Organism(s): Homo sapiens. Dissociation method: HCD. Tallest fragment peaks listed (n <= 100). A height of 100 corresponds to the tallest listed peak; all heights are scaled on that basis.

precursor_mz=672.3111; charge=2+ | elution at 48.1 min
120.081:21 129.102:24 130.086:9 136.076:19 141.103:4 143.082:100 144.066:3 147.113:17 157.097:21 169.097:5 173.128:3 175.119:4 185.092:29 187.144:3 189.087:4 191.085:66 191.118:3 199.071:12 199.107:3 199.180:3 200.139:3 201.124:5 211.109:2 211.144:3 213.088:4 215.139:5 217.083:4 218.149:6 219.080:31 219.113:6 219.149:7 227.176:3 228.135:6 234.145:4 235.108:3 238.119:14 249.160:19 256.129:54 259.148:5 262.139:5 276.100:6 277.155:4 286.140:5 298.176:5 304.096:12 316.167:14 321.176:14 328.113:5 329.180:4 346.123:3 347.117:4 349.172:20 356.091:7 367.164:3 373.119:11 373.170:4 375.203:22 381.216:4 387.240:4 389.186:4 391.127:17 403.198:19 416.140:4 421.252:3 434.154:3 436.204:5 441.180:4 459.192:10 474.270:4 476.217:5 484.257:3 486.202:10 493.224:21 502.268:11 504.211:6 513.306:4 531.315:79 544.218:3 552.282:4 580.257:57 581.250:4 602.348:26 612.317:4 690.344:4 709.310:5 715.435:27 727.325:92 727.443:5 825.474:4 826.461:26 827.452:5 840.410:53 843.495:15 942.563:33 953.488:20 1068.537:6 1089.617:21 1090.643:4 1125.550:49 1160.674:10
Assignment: SMGDLLFSGSSDK
Reliability: 99%
Theoretical neutral mass: 1342.6075 Da
Precursor error: +0.1 ppm
Explained intensity: 41%
Taxon: Homo sapiens
Measured neutral mass: 1342.608 Da
Fragment annotation: y1 +K at 147.113; y2 +D at 262.139; y3 +S at 349.172; y4 +S at 436.204; y5 +G at 493.224; y6 +S at 580.257; y7 +F at 727.325; y8 +L at 840.410; y9 +L at 953.488; y11 +GD at 1125.550; b2 +SM at 219.080; b3 +G at 276.100; b4 +D at 391.127; b5 +L at 504.211; y1-H2O at 129.102; y1-NH3 at 130.086; y7-H2O at 709.310; b4-H2O at 373.119; b5-H2O at 486.202; a2 at 191.085; a5 at 476.217; GDL internal at 286.140; MGD internal at 304.096; GSSD internal at 347.117; imm F at 120.081